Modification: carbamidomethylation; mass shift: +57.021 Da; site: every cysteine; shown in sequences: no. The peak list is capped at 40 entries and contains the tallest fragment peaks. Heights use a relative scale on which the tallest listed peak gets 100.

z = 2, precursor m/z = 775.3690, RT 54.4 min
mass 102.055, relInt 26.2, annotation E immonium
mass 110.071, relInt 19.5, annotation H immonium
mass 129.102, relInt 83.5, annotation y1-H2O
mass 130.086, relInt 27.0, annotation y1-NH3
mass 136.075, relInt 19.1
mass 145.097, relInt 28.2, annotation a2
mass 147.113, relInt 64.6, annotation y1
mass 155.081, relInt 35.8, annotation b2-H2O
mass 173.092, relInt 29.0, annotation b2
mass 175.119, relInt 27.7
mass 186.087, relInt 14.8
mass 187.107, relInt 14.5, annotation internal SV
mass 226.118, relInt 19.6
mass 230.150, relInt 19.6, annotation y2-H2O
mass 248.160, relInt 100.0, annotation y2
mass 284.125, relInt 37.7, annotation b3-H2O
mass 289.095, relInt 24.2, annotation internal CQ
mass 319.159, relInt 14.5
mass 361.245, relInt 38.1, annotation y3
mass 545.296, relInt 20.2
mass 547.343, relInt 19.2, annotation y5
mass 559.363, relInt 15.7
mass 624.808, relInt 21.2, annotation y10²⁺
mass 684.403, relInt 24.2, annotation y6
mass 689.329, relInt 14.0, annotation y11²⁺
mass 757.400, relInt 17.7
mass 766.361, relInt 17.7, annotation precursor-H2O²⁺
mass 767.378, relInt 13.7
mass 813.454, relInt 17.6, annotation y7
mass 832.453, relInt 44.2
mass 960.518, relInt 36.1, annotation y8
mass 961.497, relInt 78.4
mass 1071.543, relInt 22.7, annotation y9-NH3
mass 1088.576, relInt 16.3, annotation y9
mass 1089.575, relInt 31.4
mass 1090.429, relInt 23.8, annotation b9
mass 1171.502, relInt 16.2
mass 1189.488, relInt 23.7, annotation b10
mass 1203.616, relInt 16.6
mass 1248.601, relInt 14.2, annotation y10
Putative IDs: {"ATECQFEHSVITK": 0.99}
Modifications: only the fixed ones
Cleavages seen: 11 of 12
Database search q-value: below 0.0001
Residues the ladder does not order: A1-T2

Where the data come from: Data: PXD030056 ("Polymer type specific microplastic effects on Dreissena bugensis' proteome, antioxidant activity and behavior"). The sample material stems from Dreissena rostriformis bugensis. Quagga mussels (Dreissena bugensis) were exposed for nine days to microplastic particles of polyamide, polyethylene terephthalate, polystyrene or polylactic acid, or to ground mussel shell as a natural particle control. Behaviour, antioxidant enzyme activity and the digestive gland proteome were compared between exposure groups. Recorded for this sample: material: digestive gland. The proteins had been digested by trypsin. MS/MS acquired on Q Exactive HF-X.